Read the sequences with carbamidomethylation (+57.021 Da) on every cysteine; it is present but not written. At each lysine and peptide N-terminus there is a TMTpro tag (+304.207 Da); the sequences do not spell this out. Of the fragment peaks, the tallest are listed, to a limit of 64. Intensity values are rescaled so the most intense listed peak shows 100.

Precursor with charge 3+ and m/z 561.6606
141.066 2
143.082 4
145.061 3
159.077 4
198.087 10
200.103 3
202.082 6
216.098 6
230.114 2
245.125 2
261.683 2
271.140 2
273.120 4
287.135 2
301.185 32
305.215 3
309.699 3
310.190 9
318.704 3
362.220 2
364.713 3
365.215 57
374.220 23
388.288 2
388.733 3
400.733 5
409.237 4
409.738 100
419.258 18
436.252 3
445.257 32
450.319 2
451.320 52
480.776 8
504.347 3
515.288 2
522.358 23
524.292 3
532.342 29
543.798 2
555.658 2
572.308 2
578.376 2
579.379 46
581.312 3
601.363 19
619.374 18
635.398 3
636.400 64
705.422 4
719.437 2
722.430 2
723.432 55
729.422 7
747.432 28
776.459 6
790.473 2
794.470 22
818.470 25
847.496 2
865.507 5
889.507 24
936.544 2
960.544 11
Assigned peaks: 451.320 -> y1, 522.358 -> y2, 261.683 -> y2^2, 579.379 -> y3, 636.400 -> y4, 318.704 -> y4^2, 723.432 -> y5, 362.220 -> y5^2, 794.470 -> y6, 865.507 -> y7, 936.544 -> y8, 419.258 -> b1, 532.342 -> b2, 619.374 -> b3, 747.432 -> b4, 818.470 -> b5, 889.507 -> b6, 960.544 -> b7, 310.190 -> y4-17^2, 705.422 -> y5-18, 776.459 -> y6-18, 388.733 -> y6-18^2, 847.496 -> y7-18, 524.292 -> y9-17^2, 601.363 -> b3-18, 729.422 -> b4-18, 504.347 -> a2, 719.437 -> a4, 790.473 -> a5, 555.658 -> prec-18^3, 141.066 -> internal AS-18, 143.082 -> internal AA, 145.061 -> internal SG, 159.077 -> internal AS, 198.087 -> internal SQ-18, 200.103 -> internal QA, 202.082 -> internal SGG, 216.098 -> internal SQ, 230.114 -> internal AAS, 271.140 -> internal QAA, 273.120 -> internal ASGG, 287.135 -> internal SQA, 305.215 -> intact tag
Sequence: NISQAAASGGAK (confidence 0.99)
Mods: only the fixed ones; Calculated mass: 1681.9608 Da; Share of listed intensity explained: 65%; Bond coverage: 11 of 11; Protein match: Cytoplasmic dynein 1 heavy chain 1 (Dync1h1, Q9JHU4); Protein positions: 4489-4500; Species: Mus musculus; Measured neutral mass: 1681.960 Da; Specificity: one end was not made by the enzyme; Order not shown by the fragments: none

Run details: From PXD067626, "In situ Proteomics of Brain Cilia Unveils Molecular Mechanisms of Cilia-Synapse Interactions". Source organism: Mus musculus. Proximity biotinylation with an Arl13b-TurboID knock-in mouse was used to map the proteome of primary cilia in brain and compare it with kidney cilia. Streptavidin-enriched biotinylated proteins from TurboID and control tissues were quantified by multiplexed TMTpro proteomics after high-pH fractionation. Conditions of this sample: extract: streptavidin-enriched biotinylated proteins; fraction: fraction 8. Enzyme: trypsin. Fragmentation: HCD.